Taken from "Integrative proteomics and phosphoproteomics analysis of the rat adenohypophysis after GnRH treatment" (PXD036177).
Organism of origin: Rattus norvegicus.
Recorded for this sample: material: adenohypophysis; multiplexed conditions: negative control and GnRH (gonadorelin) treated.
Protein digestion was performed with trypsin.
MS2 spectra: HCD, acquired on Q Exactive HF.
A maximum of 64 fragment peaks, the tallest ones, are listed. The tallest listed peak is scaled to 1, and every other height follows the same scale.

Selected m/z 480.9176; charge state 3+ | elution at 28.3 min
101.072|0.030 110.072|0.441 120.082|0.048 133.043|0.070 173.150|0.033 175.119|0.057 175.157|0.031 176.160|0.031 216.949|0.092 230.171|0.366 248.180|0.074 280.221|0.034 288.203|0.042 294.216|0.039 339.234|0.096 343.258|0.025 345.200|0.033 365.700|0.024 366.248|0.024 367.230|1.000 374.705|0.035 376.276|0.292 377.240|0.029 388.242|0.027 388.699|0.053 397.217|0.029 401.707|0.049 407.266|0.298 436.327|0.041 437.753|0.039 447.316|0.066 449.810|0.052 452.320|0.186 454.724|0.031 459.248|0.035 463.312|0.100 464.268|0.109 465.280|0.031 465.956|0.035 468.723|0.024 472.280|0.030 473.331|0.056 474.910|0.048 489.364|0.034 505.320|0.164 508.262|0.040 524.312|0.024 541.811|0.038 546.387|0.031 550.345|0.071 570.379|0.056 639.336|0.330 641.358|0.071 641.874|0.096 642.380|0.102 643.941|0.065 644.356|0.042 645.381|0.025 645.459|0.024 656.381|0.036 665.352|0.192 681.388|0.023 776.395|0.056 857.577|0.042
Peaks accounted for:
| m/z | ion |
|---|---|
| 376.276 | y1 |
| 505.320 | y2 |
| 665.352 | y3 |
| 401.707 | y4++ |
| 377.240 | b1 |
| 524.312 | b2 |
| 639.336 | b3 |
| 776.395 | b4 |
| 388.699 | b4++ |
| 474.910 | precursor-H2O+++ |
| 110.072 | Imm-H |
| 120.082 | Imm-F |
| 133.043 | Imm-C(cam) |
| 230.171 | whole tag |
First choice: [TMT6plex]-FFDHC[Carbamidomethyl]EK[TMT6plex] - 0.99
Molecular formula: C60[13C]8H99N13[15N]2O17S; Monoisotopic mass: 1439.7273 Da; Bonds covered: 6 of 6; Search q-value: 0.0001